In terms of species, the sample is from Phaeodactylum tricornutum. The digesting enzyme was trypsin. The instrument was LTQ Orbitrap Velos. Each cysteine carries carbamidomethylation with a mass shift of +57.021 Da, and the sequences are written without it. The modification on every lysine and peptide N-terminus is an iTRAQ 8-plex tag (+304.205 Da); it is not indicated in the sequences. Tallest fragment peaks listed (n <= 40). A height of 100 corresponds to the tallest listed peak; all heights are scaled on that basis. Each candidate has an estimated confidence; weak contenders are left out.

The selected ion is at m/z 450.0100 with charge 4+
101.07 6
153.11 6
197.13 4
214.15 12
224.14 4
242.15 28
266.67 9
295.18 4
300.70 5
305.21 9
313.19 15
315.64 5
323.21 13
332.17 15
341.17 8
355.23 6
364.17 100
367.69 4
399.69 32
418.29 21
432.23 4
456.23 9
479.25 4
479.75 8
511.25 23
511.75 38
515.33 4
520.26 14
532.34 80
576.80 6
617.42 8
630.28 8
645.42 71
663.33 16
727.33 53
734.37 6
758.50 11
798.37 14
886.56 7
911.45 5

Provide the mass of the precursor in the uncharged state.
(m/z − 1.00728) × 4 = 1796.011 Da.

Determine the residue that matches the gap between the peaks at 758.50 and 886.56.
Taking the difference yields 128.06, in agreement with glutamine (Q), residue mass 128.06.

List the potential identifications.
LNLLQLAPGGHM[Oxidation]GR
Est. probability: 99%

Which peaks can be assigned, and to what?
imm Q 101.07, internal LQ-CO 214.15, internal LQ 242.15, cleaved tag 305.21, internal QLA 313.19, y6++ 315.64, y7-CH4SO++ 332.17, internal LLQ 355.23, y7++ 364.17, y8-CH4SO++ 367.69, y8++ 399.69, b1 418.29, y9++ 456.23, y10-NH3++ 511.75, y10++ 520.26, b2 532.34, y11++ 576.80, a3 617.42, y6 630.28, b3 645.42, y7-CH4SO 663.33, y7 727.33, y8-CH4SO 734.37, b4 758.50, y8 798.37, b5 886.56, y9 911.45

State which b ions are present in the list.
b1, b2, b3, b4 and b5.

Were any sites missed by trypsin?
Count: 0.

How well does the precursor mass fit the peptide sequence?
Compared with the calculated m/z (450.0081), the error amounts to +4.2 ppm.